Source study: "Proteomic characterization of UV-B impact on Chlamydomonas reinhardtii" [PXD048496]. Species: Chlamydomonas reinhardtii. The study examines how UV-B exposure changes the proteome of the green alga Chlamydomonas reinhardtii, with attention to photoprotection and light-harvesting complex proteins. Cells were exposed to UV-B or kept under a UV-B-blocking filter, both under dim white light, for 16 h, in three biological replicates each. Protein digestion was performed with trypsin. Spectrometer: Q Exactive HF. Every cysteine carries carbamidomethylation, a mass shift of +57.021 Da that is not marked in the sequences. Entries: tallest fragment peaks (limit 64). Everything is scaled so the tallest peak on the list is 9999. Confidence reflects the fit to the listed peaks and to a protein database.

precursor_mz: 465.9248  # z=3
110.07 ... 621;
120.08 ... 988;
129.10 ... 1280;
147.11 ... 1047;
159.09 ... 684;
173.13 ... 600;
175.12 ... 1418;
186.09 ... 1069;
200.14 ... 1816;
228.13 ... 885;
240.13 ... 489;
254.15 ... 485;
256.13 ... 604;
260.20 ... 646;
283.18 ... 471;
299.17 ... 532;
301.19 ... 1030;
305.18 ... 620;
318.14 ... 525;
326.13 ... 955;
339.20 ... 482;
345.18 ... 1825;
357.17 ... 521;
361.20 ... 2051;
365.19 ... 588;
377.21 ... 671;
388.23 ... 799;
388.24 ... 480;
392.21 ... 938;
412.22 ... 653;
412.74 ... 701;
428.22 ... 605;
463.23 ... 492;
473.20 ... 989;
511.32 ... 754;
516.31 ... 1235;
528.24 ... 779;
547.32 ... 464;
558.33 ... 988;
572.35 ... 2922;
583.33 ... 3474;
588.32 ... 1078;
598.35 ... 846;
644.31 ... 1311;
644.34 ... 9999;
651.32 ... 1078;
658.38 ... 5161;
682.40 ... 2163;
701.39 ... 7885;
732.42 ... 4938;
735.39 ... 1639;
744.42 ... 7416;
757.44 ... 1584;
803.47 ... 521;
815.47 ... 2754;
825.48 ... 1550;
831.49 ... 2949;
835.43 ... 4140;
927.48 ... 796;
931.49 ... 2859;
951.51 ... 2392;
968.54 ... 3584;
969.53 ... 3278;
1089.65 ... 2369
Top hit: AENLHVLNLSGTK
Probability: 0.99
Molecular formula: C60H102N18O20
Theoretical neutral mass: 1394.7518 Da
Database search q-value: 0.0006
Observed mass: 1394.753 Da
What each peak is: y7 at 732.42; y9 at 968.54; y8 at 831.49; y9-NH3 at 951.51; y1-H2O at 129.10; y1 at 147.11; y4 at 392.21; y11²⁺ at 598.35; imm H at 110.07; y3 at 305.18; b4 at 428.22